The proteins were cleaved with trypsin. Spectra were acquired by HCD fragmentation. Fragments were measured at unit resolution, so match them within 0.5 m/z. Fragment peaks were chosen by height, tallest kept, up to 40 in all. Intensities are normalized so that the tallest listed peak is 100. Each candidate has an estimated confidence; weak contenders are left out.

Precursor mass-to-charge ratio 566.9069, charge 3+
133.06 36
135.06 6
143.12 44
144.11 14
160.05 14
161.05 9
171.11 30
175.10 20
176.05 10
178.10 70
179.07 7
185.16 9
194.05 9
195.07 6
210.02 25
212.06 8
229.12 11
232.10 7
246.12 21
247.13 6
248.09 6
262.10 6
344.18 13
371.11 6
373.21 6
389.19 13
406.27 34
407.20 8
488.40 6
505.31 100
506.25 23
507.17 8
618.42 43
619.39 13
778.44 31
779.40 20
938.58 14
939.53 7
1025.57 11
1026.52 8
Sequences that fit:
1. AVLDDC(+57.02)SC(+57.02)C(+57.02)LVC(+57.02)AR [99%]
Modifications: carbamidomethylation on C6, carbamidomethylation on C8, carbamidomethylation on C9 and carbamidomethylation on C12; Elemental formula: C65H111N21O24S4; Calculated mass: 1697.6994 Da; Precursor mass error: -0.3 ppm; Intensity explained: 62%; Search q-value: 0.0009; Residues whose order the peaks leave open: A1-V2, L3-C6
Peaks accounted for:
133.06 36 unknown
135.06 6 unknown
143.12 44 a2
144.11 14 unknown
160.05 14 unknown
161.05 9 unknown
171.11 30 b2
175.10 20 y1
176.05 10 unknown
178.10 70 unknown
179.07 7 unknown
185.16 9 unknown
194.05 9 unknown
195.07 6 unknown
210.02 25 unknown
212.06 8 unknown
229.12 11 y2-17
232.10 7 unknown
246.12 21 y2
247.13 6 unknown
248.09 6 unknown
262.10 6 unknown
344.18 13 unknown
371.11 6 unknown
373.21 6 unknown
389.19 13 y3-17
406.27 34 y3
407.20 8 y3+i
488.40 6 y4-17
505.31 100 y4
506.25 23 y4+i
507.17 8 unknown
618.42 43 y5
619.39 13 y5+i
778.44 31 y6
779.40 20 y6+i
938.58 14 y7
939.53 7 y7+i
1025.57 11 y8
1026.52 8 y8+i